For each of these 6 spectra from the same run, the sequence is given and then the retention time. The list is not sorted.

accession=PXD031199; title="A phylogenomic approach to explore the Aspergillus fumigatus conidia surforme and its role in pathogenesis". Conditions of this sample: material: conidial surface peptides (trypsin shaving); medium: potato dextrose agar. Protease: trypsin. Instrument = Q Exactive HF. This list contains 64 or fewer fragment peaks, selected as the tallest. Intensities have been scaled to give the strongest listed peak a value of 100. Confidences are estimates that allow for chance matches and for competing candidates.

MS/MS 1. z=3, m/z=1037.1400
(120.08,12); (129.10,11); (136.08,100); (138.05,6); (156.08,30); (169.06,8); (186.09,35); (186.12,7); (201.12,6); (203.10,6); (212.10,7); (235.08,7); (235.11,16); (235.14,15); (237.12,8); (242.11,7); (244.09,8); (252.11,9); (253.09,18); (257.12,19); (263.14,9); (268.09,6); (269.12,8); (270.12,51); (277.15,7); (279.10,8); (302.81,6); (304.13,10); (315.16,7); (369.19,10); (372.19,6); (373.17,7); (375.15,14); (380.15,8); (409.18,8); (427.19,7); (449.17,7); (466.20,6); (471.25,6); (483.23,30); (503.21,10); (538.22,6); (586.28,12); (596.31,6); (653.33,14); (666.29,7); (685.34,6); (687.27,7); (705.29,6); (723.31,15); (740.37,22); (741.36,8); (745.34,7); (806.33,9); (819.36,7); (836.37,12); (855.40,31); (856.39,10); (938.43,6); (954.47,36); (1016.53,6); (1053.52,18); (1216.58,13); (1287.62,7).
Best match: GQASTDYIYDTSAGAGTYAYVVDSGINVNH (confidence 99%)
Peak identities: imm Y (136.08), y1 (156.08), b2-NH3 (169.06), b2 (186.09), internal YA (235.11), internal YV-CO (235.14), y2-H2O (252.11), y2-NH3 (253.09), b3 (257.12), internal YV (263.14), y2 (270.12), internal YI (277.15), internal DY (279.10), y3 (369.19), internal SGIN (372.19), internal DSGI (373.17), internal TDY (380.15), b5-H2O (427.19), y4-NH3 (466.20), y4 (483.23), y5 (596.31), y6 (653.33), b7-H2O (705.29), b7 (723.31), y7 (740.37), b8-NH3 (819.36), b8 (836.37), y8 (855.40), y9 (954.47), y10 (1053.52), y11 (1216.58), y12 (1287.62)
Eluted at 55.6 min

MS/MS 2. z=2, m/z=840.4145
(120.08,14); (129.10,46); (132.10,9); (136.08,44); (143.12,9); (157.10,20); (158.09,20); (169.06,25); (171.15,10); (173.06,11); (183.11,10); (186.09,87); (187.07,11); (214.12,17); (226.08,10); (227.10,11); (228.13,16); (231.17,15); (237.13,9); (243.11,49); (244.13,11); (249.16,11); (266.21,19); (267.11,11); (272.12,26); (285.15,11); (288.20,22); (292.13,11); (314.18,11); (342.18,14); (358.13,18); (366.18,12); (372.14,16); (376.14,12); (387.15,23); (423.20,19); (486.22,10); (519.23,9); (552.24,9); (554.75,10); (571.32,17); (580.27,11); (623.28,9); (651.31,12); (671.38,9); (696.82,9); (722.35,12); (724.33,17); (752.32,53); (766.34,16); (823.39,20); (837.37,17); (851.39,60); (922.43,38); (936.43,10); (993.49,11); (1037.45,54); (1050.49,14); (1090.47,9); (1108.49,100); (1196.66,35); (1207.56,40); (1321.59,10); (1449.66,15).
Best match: DGVDVEHVADAVNAGVL (confidence 99%)
Peak identities: y1 (132.10), b2 (173.06), internal AGV (228.13), y2 (231.17), internal NAG (243.11), a3 (244.13), b3 (272.12), internal AVN (285.15), internal VNAG (342.18), internal VEH (366.18), b4 (387.15), internal HVAD (423.20), b5 (486.22), b10(2+) (519.23), b11(2+) (554.75), b14(2+) (696.82), a7 (724.33), b7 (752.32), a8 (823.39), b8 (851.39), b9 (922.43), b10 (1037.45), b11-H2O (1090.47), b11 (1108.49), b12 (1207.56), b13 (1321.59), b15 (1449.66)
Eluted at 54.7 min

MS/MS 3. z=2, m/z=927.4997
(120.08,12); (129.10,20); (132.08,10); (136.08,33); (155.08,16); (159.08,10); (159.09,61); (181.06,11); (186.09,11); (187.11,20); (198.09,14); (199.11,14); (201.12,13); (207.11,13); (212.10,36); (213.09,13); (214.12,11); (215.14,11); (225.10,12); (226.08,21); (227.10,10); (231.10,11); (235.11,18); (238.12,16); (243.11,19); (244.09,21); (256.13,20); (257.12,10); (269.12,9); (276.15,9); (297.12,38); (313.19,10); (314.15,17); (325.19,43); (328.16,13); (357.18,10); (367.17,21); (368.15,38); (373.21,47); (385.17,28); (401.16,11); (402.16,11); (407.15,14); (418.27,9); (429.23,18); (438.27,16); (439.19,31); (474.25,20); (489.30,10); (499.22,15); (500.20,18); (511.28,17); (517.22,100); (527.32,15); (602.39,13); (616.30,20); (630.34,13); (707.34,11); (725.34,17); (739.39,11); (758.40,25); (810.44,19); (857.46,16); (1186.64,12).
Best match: QNAAALVDTLVGAGVTPEK (confidence 99%)
Peak identities: y1-H2O (129.10), internal GAG (186.09), internal AAA (214.12), b2-H2O (225.10), b2-NH3 (226.08), b2 (243.11), internal NAA (257.12), y2 (276.15), b3-NH3 (297.12), b3 (314.15), internal NAAA (328.16), b4-H2O (367.17), b4-NH3 (368.15), y3 (373.21), y9(2+) (429.23), b5-NH3 (439.19), y4 (474.25), y6 (630.34), y8 (758.40), y9 (857.46), y12 (1186.64)
Eluted at 56.8 min

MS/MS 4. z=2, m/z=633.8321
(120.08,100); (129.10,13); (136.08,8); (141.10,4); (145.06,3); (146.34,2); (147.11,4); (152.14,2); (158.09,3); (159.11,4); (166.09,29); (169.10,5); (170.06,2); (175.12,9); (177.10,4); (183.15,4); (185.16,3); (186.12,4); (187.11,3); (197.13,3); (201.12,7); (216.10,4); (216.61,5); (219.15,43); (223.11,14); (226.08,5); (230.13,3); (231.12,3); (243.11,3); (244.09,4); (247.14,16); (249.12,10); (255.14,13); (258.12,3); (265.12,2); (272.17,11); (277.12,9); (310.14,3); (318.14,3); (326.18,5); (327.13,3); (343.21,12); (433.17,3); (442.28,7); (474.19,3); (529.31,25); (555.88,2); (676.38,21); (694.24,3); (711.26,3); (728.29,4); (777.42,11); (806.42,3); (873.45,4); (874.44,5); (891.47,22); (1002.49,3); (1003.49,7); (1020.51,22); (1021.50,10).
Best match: VFENTFSVAPR (confidence 90%)
Peak identities: imm F (120.08), internal AP-CO (141.10), y1-NH3 (158.09), internal SV-CO (159.11), internal AP (169.10), y1 (175.12), internal SV (187.11), internal NT (216.10), a2 (219.15), internal EN-H2O (226.08), internal EN (244.09), b2 (247.14), internal TF (249.12), y2-NH3 (255.14), y2 (272.17), internal FE (277.12), y3-NH3 (326.18), y3 (343.21), y4 (442.28), y5 (529.31), y6 (676.38), y7 (777.42), y8-H2O (873.45), y8-NH3 (874.44), y8 (891.47), y9-H2O (1002.49), y9-NH3 (1003.49), y9 (1020.51)
Eluted at 47.3 min

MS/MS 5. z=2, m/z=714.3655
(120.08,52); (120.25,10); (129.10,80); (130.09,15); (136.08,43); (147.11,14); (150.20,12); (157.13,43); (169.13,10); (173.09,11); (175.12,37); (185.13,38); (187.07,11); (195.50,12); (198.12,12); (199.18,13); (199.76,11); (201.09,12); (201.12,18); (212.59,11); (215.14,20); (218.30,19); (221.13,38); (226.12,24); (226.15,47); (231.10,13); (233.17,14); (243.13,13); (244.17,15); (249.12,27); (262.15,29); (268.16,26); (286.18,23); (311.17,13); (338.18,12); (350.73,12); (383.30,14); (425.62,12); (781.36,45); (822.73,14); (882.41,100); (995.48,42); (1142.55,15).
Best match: LATFITGQGSNYR (confidence 99%)
Peak identities: imm F (120.08), imm Y (136.08), a2 (157.13), internal AT (173.09), y1 (175.12), b2 (185.13), internal IT (215.14), internal TF-CO (221.13), internal TF (249.12), b3-H2O (268.16), b3 (286.18), y2 (338.18), y7 (781.36), y8 (882.41), y9 (995.48), y10 (1142.55)
Eluted at 46.0 min

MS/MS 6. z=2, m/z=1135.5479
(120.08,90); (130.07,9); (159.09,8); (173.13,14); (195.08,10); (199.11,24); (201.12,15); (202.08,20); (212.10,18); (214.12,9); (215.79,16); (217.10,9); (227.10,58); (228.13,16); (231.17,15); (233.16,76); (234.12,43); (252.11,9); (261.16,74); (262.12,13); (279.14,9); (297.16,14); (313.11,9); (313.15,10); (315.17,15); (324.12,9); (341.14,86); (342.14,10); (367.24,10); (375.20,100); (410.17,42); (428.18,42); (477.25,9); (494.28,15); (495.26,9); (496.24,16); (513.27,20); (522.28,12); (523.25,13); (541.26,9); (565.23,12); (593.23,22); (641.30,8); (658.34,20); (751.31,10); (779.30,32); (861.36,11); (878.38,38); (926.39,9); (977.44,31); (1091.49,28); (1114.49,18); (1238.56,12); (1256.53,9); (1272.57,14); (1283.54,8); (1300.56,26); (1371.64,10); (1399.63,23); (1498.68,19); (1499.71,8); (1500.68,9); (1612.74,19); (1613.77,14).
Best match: FLNFPDENHWVVNPENSLV (confidence 99%)
Peak identities: imm F (120.08), imm W (159.09), y2 (231.17), a2 (233.16), b2 (261.16), internal NSL-H2O (297.16), internal NSL (315.17), internal NPE (341.14), b3 (375.20), b4 (522.28), internal PDENH (593.23), y6-NH3 (641.30), y6 (658.34), internal PDENHW (779.30), b8 (977.44), b9 (1114.49), a10 (1272.57), b10-NH3 (1283.54), b10 (1300.56), a11 (1371.64), b11 (1399.63), b12 (1498.68), b13 (1612.74)
Eluted at 61.7 min